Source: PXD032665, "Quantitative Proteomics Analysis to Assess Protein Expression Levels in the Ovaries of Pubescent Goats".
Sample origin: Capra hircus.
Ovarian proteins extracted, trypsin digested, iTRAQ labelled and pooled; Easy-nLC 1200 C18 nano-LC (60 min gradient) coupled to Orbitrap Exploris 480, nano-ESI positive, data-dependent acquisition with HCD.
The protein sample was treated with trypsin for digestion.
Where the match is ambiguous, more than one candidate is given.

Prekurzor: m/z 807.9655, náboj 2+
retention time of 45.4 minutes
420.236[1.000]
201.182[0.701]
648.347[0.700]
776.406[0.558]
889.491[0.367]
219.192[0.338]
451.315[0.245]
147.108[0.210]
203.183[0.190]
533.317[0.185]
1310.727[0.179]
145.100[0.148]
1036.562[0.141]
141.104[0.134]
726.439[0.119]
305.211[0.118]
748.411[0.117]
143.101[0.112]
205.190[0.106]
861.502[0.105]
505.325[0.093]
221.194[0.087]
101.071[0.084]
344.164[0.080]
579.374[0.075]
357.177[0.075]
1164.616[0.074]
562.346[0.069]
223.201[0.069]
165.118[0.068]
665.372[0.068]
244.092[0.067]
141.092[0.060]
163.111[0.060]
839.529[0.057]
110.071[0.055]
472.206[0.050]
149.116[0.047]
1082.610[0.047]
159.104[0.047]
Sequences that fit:
- [+304.2054]-DIDQLFQK[+304.2054] (confidence 0.99)
Backbone bonds with an ion: 7 of 7
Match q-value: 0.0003
Residues the ladder does not order: none
Matched peaks:
420.236[1.000] = b1
201.182[0.701] = unassigned
648.347[0.700] = b3
776.406[0.558] = b4
889.491[0.367] = b5
219.192[0.338] = unassigned
451.315[0.245] = y1
147.108[0.210] = unassigned
203.183[0.190] = unassigned
533.317[0.185] = b2
1310.727[0.179] = unassigned
145.100[0.148] = unassigned
1036.562[0.141] = b6
141.104[0.134] = unassigned
726.439[0.119] = y3
305.211[0.118] = tag ion
748.411[0.117] = a4
143.101[0.112] = unassigned
205.190[0.106] = unassigned
861.502[0.105] = unassigned
505.325[0.093] = a2
221.194[0.087] = unassigned
101.071[0.084] = imm(Q)
344.164[0.080] = unassigned
579.374[0.075] = y2
357.177[0.075] = int(IDQ)
1164.616[0.074] = b7
562.346[0.069] = y2-NH3
223.201[0.069] = unassigned
165.118[0.068] = unassigned
665.372[0.068] = unassigned
244.092[0.067] = int(DQ)
141.092[0.060] = unassigned
163.111[0.060] = unassigned
839.529[0.057] = y4
110.071[0.055] = unassigned
472.206[0.050] = unassigned
149.116[0.047] = unassigned
1082.610[0.047] = y6
159.104[0.047] = unassigned